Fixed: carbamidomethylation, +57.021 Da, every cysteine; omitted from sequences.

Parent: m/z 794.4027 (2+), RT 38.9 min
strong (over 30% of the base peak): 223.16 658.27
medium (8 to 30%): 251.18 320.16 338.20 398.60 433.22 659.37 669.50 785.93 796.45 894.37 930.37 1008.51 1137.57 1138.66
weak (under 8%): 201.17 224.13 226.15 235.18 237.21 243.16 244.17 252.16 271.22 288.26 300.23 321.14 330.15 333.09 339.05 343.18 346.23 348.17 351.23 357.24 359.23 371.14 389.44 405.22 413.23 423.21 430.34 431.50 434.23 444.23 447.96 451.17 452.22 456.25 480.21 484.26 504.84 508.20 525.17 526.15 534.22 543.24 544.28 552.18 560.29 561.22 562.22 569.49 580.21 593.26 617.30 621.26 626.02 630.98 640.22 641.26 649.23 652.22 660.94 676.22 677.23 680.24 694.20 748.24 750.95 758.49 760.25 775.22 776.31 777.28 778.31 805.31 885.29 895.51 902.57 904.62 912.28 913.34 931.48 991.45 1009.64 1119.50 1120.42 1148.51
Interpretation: SYSLENVHPMAALR (99%)
Modifications: none
Calculated monoisotopic mass: 1586.7875 Da
Precursor error: +2.1 ppm
Intensity explained: 65%
Backbone bonds with an ion: 11 of 13
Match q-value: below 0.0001
Protein match: Citrate synthase 2 (citZ, P39120)
Location: 82-95
Residues whose order the peaks leave open: S1-Y2, L13-R14
Assigned peaks: a2 223.16, b2 251.18, y2 288.26, b3-H2O 320.16, b3 338.20, y3 359.23, y7²⁺ 398.60, a4 423.21, y4 430.34, y4+i 431.50, b4-H2O 433.22, b4-H2O+i 434.23, b4 451.17, y5 561.22, b5 580.21, y6 658.27, y6+i 659.37, y12²⁺ 669.50, b6-H2O 676.22, b6 694.20, b7-NH3 776.31, y8 894.37, y8+i 895.51, b8-NH3 913.34, b8 930.37, b8+i 931.48, y9-NH3 991.45, y9 1008.51, y9+i 1009.64, y10 1137.57, y10+i 1138.66

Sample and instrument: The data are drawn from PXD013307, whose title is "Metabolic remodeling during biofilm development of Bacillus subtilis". The sample was taken from Bacillus subtilis subsp. subtilis NCIB 3610 = ATCC 6051 = DSM 10. Sample details: strain: NCIB 3610; material: pellicle biofilm cells; time: 32 h. Peptides were produced with trypsin as the protease. Which fragmentation method? HCD. Fragments were measured at unit resolution, so match them within 0.5 m/z.